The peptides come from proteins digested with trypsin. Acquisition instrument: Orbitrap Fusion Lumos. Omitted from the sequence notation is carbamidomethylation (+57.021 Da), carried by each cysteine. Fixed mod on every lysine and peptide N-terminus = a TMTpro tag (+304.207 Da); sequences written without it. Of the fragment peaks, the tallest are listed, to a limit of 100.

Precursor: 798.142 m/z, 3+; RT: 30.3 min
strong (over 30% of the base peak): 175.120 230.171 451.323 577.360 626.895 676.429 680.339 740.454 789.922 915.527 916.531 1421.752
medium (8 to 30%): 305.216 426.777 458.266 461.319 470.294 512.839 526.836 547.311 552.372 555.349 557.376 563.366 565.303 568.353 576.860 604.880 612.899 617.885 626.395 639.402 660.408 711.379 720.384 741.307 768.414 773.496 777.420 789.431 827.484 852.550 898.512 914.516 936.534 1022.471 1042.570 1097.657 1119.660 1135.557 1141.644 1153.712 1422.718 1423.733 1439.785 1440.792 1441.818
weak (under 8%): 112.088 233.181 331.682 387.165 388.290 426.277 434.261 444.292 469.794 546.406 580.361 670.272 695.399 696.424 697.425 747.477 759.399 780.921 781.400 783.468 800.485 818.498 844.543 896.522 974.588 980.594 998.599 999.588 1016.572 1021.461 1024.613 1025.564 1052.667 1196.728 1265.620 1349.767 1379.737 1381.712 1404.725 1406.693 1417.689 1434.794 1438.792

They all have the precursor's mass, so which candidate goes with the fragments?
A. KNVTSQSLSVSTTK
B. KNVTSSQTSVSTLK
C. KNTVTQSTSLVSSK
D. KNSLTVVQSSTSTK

It's D: KNSLTVVQSSTSTK. Matching b and y ions: 4 for A, 3 for B, 3 for C and 13 for D.

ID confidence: 0.90
Identified fragments:
m/z 305.22: whole tag
m/z 426.28: b2^2+
m/z 451.32: y1
m/z 469.79: b3^2+
m/z 552.37: y2
m/z 568.35: b5-NH3^2+
m/z 576.86: b5^2+
m/z 617.89: b6-NH3^2+
m/z 626.40: b6^2+
m/z 639.40: y3
m/z 740.45: y4
m/z 783.47: b9^2+
m/z 827.48: y5
m/z 914.52: y6
m/z 1025.56: y7-NH3
m/z 1042.57: y7
m/z 1141.64: y8
m/z 1196.73: p^2+